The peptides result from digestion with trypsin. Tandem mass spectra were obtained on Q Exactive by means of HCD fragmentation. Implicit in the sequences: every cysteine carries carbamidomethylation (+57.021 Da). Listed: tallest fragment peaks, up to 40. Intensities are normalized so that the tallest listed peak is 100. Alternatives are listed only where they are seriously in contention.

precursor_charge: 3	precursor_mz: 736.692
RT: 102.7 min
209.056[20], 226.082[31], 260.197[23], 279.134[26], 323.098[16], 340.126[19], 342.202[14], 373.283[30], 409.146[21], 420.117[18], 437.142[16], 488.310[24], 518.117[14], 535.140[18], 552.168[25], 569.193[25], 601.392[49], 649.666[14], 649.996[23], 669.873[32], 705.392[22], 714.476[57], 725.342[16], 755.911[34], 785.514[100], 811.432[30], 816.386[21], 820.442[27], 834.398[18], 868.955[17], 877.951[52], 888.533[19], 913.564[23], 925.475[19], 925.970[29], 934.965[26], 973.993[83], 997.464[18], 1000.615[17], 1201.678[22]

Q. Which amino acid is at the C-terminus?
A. K = lysine.

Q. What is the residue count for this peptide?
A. Length: 20 residues.

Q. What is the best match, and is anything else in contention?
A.
1) [Gln->pyro-Glu]-QNNNDETAHSNSQALLDLLK: very strong

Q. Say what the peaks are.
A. 209.056 b(2)-NH3 | 226.082 b(2) | 260.197 y(2) | 323.098 b(3)-NH3 | 340.126 b(3) | 342.202 int LLD | 373.283 y(3) | 437.142 b(4)-NH3 | 488.310 y(4) | 552.168 b(5)-NH3 | 569.193 b(5) | 601.392 y(5) | 669.873 y(12)++ | 705.392 y(13)++ | 714.476 y(6) | 755.911 y(14)++ | 785.514 y(7) | 811.432 y(15)-H2O++ | 820.442 y(15)++ | 877.951 y(16)++ | 913.564 y(8) | 925.970 y(17)-H2O++ | 934.965 y(17)++ | 1201.678 y(11)